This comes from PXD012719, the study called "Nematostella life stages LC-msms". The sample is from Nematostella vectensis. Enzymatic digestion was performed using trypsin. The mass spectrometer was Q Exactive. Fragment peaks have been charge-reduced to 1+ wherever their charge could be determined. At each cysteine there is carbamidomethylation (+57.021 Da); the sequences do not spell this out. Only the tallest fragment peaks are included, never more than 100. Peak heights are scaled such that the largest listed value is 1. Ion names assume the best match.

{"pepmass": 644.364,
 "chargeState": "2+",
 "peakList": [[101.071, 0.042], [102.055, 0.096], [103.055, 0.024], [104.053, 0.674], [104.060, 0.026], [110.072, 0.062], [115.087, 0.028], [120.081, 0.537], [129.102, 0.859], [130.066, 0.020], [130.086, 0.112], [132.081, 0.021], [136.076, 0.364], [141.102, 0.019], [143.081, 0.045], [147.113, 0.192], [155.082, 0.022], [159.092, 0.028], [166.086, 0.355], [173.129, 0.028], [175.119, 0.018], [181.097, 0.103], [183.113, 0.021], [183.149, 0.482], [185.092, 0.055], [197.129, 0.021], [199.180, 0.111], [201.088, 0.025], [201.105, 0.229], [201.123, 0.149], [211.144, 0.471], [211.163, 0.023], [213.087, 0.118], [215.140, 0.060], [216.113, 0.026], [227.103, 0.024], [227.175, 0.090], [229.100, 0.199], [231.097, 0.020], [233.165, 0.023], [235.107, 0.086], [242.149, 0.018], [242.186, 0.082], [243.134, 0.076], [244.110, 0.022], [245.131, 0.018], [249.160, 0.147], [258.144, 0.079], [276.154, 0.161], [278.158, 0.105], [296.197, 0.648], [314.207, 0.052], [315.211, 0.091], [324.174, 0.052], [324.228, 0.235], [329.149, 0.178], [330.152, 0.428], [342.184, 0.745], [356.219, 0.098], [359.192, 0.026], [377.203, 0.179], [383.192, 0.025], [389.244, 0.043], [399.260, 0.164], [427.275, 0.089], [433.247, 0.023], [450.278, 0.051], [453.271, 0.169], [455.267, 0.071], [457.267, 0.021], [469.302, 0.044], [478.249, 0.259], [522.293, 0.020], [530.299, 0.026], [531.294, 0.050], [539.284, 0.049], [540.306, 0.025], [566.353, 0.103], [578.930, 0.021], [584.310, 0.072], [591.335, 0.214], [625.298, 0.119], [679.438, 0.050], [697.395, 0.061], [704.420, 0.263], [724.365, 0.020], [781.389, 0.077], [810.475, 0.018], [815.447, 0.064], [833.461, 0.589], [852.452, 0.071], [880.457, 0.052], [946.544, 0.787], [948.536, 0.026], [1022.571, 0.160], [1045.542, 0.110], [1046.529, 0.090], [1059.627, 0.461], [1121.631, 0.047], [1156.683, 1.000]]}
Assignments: 147.113 (y1), 276.154 (y2), 377.203 (y3), 478.249 (y4), 591.335 (y5), 704.420 (y6), 833.461 (y7), 946.544 (y8), 1059.627 (y9), 1156.683 (y10), 229.100 (b2), 342.184 (b3), 455.267 (b4), 584.310 (b5), 697.395 (b6), 810.475 (b7), 129.102 (y1-H2O), 130.086 (y1-NH3), 258.144 (y2-H2O), 359.192 (y3-H2O), 815.447 (y7-H2O), 324.174 (b3-H2O), 201.105 (a2), 427.275 (a4), 183.149 (int PL-CO), 197.129 (int IT-H2O), 199.180 (int LL-CO), 211.144 (int PL), 213.087 (int TE-H2O), 215.140 (int IT), 227.175 (int LL), 231.097 (int TE), 243.134 (int LE), 324.228 (int PLL), 356.219 (int LLE), 453.271 (int PLLE), 457.267 (int EIIT), 469.302 (int LLEI), 566.353 (int PLLEI), 679.438 (int PLLEII), 102.055 (E immonium), 104.053 (M immonium)
Candidate: MPLLEIITTEK (99%)
Modifications: none; Monoisotopic mass: 1286.7156 Da; Share of listed intensity explained: 65%; Bonds covered: 10 of 10; Protein: Enoyl-CoA hydratase (NEMVEDRAFT_v1g195800, A7T5A3); Taxon: Nematostella vectensis; Measured neutral mass: 1286.713 Da; Order not fixed by the main ion series: none